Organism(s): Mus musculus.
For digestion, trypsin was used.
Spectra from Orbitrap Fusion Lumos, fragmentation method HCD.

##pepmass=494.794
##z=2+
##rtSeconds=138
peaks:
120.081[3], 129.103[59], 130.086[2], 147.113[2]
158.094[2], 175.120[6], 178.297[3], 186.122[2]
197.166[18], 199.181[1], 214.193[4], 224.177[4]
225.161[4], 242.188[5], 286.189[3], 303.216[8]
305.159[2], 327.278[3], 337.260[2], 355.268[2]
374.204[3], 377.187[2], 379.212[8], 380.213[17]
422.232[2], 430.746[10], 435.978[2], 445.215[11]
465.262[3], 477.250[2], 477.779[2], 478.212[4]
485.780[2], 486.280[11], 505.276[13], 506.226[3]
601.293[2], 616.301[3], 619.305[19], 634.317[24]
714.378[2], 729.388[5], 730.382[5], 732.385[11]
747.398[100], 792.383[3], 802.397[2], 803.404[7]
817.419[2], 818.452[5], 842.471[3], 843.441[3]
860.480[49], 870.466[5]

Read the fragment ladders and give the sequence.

Charge 2+ and m/z 494.794 put the neutral mass of the precursor at 987.573 Da.

y series (read from the C-terminus; start 19.018, water plus a proton):
y1 147.113: +128.095 = K
y2 303.216: +156.103 = R
y4 505.276: +202.060 = a gap that may be A + M, or D + S (this step gives no order)
y5 634.317: +129.041 = E
y6 747.398: +113.081 = L/I
y7 860.480: +113.082 = L/I
Final y -> MH+: 128.10 = K

b ladder, starting at 1.007 for a proton, read from the N-terminus:
b2 242.188: +241.181 = a gap that may be K + L/I (this step gives no order)
b3 355.268: +113.080 = L/I
b? 842.471: +487.203 = unidentified residues
Difference between MH+ less water and the last b ion: 128.10 = K

Combined: KLLE{202.060}RK. These steps give only the mass of each gap. Each L may be isoleucine.

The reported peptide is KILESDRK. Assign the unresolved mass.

- SD: calculated 202.059, observed 202.060
Calculated mass 987.571 Da; observed 987.573 Da.

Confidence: very strong
Peak annotations:
m/z 129.103: y1-H2O+
m/z 130.086: y1-NH3+
m/z 147.113: y1+
m/z 214.193: a2+
m/z 224.177: b2-H2O+
m/z 225.161: b2-NH3+
m/z 242.188: b2+
m/z 286.189: y2-NH3+
m/z 303.216: y2+
m/z 327.278: a3+
m/z 337.260: b3-H2O+
m/z 355.268: b3+
m/z 374.204: y6++
m/z 422.232: y7-NH3++
m/z 430.746: y7++
m/z 485.780: prec-H2O++
m/z 486.280: prec-NH3++
m/z 505.276: y4+
m/z 616.301: y5-H2O+
m/z 634.317: y5+
m/z 729.388: y6-H2O+
m/z 730.382: y6-NH3+
m/z 747.398: y6+
m/z 842.471: b7+
m/z 843.441: y7-NH3+
m/z 860.480: y7+